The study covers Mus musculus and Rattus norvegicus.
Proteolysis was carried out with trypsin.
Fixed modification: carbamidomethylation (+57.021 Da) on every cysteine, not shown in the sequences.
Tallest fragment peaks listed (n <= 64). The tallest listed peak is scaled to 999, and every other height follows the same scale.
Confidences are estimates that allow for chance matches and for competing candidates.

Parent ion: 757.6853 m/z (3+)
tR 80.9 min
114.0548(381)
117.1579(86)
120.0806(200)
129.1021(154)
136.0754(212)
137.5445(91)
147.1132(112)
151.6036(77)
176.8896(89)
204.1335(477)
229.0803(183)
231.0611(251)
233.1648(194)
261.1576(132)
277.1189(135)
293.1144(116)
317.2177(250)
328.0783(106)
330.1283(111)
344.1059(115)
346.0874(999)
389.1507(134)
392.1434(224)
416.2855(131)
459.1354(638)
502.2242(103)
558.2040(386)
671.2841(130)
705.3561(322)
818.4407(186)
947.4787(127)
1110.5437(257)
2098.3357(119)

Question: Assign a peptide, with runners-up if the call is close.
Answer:
  (ac)-ADDDVLFEDVYELCEVIGK: 0.99

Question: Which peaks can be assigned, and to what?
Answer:
| m/z | ion |
|---|---|
| 114.0548 | b1 |
| 120.0806 | imm(F) |
| 129.1021 | y1-H2O |
| 136.0754 | imm(Y) |
| 147.1132 | y1 |
| 204.1335 | y2 |
| 229.0803 | b2 |
| 231.0611 | int. DD |
| 233.1648 | int. LF-CO |
| 261.1576 | int. LF |
| 277.1189 | int. FE |
| 293.1144 | int. YE |
| 317.2177 | y3 |
| 330.1283 | int. DDV |
| 344.1059 | b3 |
| 346.0874 | int. DDD |
| 389.1507 | int. CEV |
| 392.1434 | int. FED |
| 416.2855 | y4 |
| 459.1354 | b4 |
| 558.2040 | b5 |
| 671.2841 | b6 |
| 705.3561 | y6 |
| 818.4407 | y7 |
| 947.4787 | y8 |
| 1110.5437 | y9 |

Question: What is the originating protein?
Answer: Peripheral plasma membrane protein CASK (Cask, O70589, Mus musculus), residues 2 to 20; number of other genes with the same peptide: 1.